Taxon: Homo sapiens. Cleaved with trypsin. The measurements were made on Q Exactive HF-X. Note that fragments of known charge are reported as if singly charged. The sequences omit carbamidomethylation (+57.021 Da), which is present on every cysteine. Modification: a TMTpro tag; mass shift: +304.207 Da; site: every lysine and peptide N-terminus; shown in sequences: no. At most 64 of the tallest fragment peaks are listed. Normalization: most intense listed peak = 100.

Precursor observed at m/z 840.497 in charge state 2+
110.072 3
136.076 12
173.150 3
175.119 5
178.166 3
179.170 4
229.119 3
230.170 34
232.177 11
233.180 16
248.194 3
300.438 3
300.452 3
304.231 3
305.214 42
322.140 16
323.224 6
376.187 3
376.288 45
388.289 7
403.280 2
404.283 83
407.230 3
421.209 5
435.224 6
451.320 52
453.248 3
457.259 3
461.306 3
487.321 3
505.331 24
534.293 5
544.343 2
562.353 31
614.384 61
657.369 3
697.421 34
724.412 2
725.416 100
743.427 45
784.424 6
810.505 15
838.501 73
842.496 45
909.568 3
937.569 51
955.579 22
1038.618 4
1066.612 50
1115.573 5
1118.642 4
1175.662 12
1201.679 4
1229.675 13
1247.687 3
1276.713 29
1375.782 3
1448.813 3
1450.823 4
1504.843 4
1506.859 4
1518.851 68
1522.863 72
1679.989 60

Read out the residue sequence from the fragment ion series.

A precursor at m/z 840.497 with charge 2+ means a neutral mass of 1678.979 Da.

y ladder as read from the C-terminus, with water plus a proton (19.018) as the base:
y1 451.320: +432.302 = K(+304.21)
y2 614.384: +163.064 = Y
y3 743.427: +129.043 = E
y4 842.496: +99.069 = V
y5 955.579: +113.083 = L/I
y6 1118.642: +163.063 = Y
y7 1175.662: +57.020 = G
y8 1276.713: +101.051 = T
Taking the last y ion from MH+ leaves 403.27 = V with the terminal +304.21

In the b series, reading runs from the N-terminus and begins at a proton (1.007):
b1 404.283: +403.276 = V with the terminal +304.21
b2 505.331: +101.048 = T
b3 562.353: +57.022 = G
b4 725.416: +163.063 = Y
b5 838.501: +113.085 = L/I
b6 937.569: +99.068 = V
b7 1066.612: +129.043 = E
b8 1229.675: +163.063 = Y
What is left from the last b ion to MH+ less water: 432.30 = K(+304.21)

Peptide: VTGYIVEYK | calculated mass: 1678.979 Da. Note that the steps do not separate L from I.

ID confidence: 0.99
Fragment matches:
* 451.320 = y1
* 614.384 = y2
* 743.427 = y3
* 842.496 = y4
* 955.579 = y5
* 1118.642 = y6
* 1175.662 = y7
* 1276.713 = y8
* 404.283 = b1
* 505.331 = b2
* 562.353 = b3
* 725.416 = b4
* 838.501 = b5
* 937.569 = b6
* 1066.612 = b7
* 1229.675 = b8
* 487.321 = b2-18
* 544.343 = b3-18
* 376.288 = a1
* 697.421 = a4
* 810.505 = a5
* 909.568 = a6
* 1038.618 = a7
* 1201.679 = a8
* 1679.989 = prec
* 229.119 = internal VE
* 322.140 = internal TGY
* 435.224 = internal TGYI
* 136.076 = immonium Y
* 305.214 = intact tag